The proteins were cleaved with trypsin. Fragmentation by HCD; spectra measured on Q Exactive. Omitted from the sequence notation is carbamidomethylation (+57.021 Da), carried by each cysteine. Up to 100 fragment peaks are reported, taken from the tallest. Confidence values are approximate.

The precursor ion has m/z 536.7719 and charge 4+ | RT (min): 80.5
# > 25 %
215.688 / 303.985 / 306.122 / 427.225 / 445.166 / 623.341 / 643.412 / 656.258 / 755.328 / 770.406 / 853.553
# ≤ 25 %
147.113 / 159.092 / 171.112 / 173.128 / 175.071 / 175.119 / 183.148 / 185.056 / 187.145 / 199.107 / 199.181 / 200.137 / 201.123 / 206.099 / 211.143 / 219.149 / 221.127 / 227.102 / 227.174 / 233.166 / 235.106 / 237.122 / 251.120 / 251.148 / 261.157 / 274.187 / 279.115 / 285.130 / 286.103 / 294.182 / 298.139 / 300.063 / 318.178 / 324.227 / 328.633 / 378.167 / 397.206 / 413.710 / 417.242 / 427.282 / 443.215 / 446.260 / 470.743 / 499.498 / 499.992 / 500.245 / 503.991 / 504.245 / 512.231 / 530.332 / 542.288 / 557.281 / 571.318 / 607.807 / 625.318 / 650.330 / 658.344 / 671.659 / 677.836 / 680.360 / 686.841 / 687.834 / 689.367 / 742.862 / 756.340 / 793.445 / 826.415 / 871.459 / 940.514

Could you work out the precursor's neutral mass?
M = (m/z − 1.00728) × 4 = 2143.058 Da.

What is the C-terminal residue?
R = arginine.

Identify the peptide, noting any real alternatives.
* IPEAVDFGTTSSLHFVHMR [firm]

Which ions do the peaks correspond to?
y1 at 175.119 | a2 at 183.148 | b2 at 211.143 | y6(2+) at 413.710 | y3 at 443.215 | y4 at 542.288 | y9(2+) at 557.281 | y10(2+) at 607.807 | b6 at 625.318 | y12-18(2+) at 677.836 | y12(2+) at 686.841 | y6 at 826.415
Likely also present: MFLSFPTTK [z=2] - y1 at 147.113 | b2 at 279.115 | y4 at 446.260 | y6 at 680.360 | y7 at 793.445 | y8 at 940.514